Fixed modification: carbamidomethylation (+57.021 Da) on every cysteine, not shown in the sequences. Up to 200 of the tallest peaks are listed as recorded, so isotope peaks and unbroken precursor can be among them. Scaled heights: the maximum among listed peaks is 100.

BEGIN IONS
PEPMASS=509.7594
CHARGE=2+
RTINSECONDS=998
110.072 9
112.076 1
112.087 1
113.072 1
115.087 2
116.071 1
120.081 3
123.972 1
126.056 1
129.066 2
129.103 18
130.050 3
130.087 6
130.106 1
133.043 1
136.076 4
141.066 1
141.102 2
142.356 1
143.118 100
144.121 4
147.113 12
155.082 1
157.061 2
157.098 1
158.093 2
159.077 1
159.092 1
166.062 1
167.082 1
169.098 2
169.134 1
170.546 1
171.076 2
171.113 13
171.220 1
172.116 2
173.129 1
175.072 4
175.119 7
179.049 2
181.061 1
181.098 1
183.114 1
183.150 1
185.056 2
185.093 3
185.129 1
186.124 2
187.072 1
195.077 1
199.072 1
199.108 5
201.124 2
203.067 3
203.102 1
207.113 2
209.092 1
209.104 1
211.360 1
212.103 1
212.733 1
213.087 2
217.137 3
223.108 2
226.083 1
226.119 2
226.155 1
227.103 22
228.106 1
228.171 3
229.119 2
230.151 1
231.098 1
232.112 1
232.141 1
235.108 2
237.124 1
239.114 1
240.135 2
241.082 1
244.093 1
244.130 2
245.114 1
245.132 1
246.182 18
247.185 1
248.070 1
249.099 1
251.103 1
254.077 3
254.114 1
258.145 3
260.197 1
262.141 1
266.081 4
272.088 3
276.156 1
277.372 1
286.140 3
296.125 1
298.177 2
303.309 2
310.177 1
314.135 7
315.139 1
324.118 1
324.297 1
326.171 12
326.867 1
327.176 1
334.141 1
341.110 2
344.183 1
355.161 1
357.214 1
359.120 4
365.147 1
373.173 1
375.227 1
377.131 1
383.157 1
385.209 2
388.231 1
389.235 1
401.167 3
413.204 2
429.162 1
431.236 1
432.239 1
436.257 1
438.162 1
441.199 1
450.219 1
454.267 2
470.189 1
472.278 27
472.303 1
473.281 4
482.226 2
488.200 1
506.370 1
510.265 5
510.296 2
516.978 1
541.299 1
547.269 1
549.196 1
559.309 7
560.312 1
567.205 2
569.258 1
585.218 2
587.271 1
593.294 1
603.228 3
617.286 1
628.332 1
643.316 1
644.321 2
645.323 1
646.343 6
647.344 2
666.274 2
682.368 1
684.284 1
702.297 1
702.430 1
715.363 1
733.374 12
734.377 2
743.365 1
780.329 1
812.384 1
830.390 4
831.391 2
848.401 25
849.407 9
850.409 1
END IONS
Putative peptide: GIDSSSPEVK (99%)
Modified residues: none
Intensity explained: 67%
Backbone bonds with an ion: 8 of 9
Measured neutral mass: 1017.504 Da
Labelled peaks: [(143.118, "a2"), (472.278, "y4"), (848.401, "y8"), (227.103, "internal PE"), (246.182, "y2"), (129.103, "y1-H2O"), (171.113, "b2"), (733.374, "y7"), (326.171, "internal PEV"), (147.113, "y1"), (849.407, "y8 M+1"), (314.135, "internal SPE"), (559.309, "y5"), (130.087, "y1-NH3"), (646.343, "y6"), (199.108, "internal PE-CO"), (830.390, "y8-H2O"), (144.121, "a2 M+1"), (473.281, "y4 M+1"), (175.072, "internal SS"), (203.067, "internal DS"), (286.140, "b3"), (185.093, "internal SP"), (258.145, "a3"), (228.171, "y2-H2O"), (401.167, "internal SSPE"), (734.377, "y7 M+1"), (454.267, "y4-H2O"), (831.391, "y8-H2O M+1"), (185.056, "internal DS-H2O"), (413.204, "internal SPEV"), (201.124, "internal ID-CO"), (157.061, "internal SS-H2O"), (172.116, "b2 M+1"), (229.119, "internal ID"), (647.344, "y6 M+1"), (628.332, "y6-H2O"), (357.214, "y3-H2O"), (130.106, "y1-H2O M+1"), (167.082, "internal SP-H2O"), (296.125, "internal SPE-H2O"), (541.299, "y5-H2O"), (560.312, "y5 M+1"), (247.185, "y2 M+1"), (715.363, "y7-H2O"), (850.409, "y8 M+2"), (375.227, "y3"), (373.173, "b4"), (157.098, "internal SP-CO"), (377.131, "internal DSSS"), (209.092, "internal PE-H2O"), (327.176, "internal PEV M+1"), (228.106, "internal PE M+1"), (315.139, "internal SPE M+1"), (355.161, "b4-H2O")]

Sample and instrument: Sampled organism(s): Mus musculus. Conditions of this sample: strain: C57BL/6J; material: isolated lung alveolar type 2 cells; genotype: Sftpc I73T knock-in with Emc3 deletion in AT2 cells (I73T/CreERT;Emc3 flox/flox). The enzyme used for digestion was trypsin. Instrument and fragmentation method: Q Exactive HF, HCD.